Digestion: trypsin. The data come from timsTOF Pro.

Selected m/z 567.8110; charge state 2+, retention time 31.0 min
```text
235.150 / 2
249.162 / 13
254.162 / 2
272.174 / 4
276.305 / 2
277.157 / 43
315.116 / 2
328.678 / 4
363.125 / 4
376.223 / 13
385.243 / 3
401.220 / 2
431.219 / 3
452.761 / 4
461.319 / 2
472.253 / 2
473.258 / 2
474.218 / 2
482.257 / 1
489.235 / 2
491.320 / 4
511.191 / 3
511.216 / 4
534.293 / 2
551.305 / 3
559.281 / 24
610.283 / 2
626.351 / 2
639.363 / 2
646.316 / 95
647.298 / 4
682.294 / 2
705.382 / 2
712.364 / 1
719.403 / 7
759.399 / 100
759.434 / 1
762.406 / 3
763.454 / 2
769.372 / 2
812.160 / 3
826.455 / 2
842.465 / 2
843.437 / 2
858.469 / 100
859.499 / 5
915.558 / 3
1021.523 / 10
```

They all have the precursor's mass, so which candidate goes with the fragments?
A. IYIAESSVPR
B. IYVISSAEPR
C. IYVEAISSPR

B.

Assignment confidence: 99%
Explained peaks: 858.469: y8 | 759.399: y7 | 646.316: y6 | 277.157: b2 | 559.281: y5 | 376.223: b3 | 249.162: a2 | 1021.523: y9 | 272.174: y2 | 401.220: y3 | 472.253: y4 | 254.162: y2-H2O